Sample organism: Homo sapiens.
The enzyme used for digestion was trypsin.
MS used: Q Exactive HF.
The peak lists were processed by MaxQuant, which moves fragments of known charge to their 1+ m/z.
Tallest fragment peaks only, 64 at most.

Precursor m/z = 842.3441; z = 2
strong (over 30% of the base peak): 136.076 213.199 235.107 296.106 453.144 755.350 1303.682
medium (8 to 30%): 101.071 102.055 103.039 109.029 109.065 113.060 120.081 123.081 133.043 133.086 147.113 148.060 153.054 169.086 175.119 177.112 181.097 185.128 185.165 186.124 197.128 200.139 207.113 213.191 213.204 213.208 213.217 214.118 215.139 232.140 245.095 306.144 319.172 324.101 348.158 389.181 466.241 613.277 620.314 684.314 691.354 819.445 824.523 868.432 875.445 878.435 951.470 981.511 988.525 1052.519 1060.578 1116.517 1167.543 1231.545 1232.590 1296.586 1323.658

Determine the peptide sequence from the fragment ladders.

The precursor m/z of 842.3441 at charge 2+ translates to a neutral mass of 1682.674 Da.

y series from the C-terminal end, starting value H2O + H+ (19.018):
y1 175.119: +156.101 = R
y2 232.140: +57.021 = G
y3 319.172: +87.032 = S
y4 466.241: +147.069 = F
y5 613.277: +147.036 = M(+15.99)
y6 684.314: +71.037 = A
y7 755.350: +71.036 = A
y8 868.432: +113.082 = L/I
y10 1116.517: +248.085 = possibly M(+15.99) + T
y11 1231.545: +115.028 = D
Going from the last y ion to the whole peptide (MH+): 452.14 = a gap of unknown composition

b-ion ladder, read starting at the N-terminus, from a single proton (1.007):
b2 324.101: +323.094 = possibly C(+57.02) + Y
b3 453.144: +129.043 = E

That gives [323.094 Da]ED[248.085 Da]LAAM(ox)FSGR; these steps do not settle the rest. I and L are not distinguished.

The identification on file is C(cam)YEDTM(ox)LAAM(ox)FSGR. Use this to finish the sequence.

- C(cam)Y: calculated 323.094, observed 323.094
- TM(ox): calculated 248.083, observed 248.085
The peptide's calculated mass is 1682.674 Da.

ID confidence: almost certain, 99%
Peak assignments:
  102.055 Imm-E
  120.081 Imm-F
  133.043 a1
  136.076 Imm-Y
  175.119 y1
  232.140 y2
  296.106 a2
  319.172 y3
  324.101 b2
  453.144 b3
  466.241 y4
  613.277 y5
  620.314 y6-CH4SO
  684.314 y6
  691.354 y7-CH4SO
  755.350 y7
  868.432 y8
  951.470 y9-CH4SO
  1052.519 y10-CH4SO
  1116.517 y10
  1167.543 y11-CH4SO
  1231.545 y11
  1296.586 y12-CH4SO